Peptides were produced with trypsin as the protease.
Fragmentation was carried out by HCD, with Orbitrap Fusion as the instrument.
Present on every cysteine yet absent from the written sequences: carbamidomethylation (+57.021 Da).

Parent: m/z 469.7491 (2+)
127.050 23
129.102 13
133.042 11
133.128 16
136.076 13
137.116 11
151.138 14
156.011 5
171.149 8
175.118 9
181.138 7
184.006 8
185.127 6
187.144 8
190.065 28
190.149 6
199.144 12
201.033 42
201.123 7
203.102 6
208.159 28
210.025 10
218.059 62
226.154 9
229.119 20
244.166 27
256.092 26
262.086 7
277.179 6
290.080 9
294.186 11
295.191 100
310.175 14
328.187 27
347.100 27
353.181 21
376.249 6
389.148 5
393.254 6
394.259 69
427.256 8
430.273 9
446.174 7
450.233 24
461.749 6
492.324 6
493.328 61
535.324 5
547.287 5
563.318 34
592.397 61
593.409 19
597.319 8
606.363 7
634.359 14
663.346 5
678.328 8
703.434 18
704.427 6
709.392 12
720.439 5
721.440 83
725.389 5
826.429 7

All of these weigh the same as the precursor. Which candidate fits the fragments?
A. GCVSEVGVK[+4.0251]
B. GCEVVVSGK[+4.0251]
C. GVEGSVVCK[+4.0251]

B, that is, GCEVVVSGK[+4.0251].

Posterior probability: 0.99
Fragment annotation: y3 at 295.191, y7 at 721.440, y4 at 394.259, b2 at 218.059, y5 at 493.328, y6 at 592.397, y2 at 208.159, a2 at 190.065, EVV internal at 328.187, b3 at 347.100, EV internal at 229.119, y7-H2O at 703.434, y1-H2O at 133.128, EVV-H2O internal at 310.175, y1 at 151.138, VV internal at 199.144, imm C(cam) at 133.042, CE internal at 290.080, VV-CO internal at 171.149, EVVV internal at 427.256, CE-CO internal at 262.086, b4 at 446.174, EV-CO internal at 201.123, y3-H2O at 277.179, y4-H2O at 376.249, y2-H2O at 190.149, CEV internal at 389.148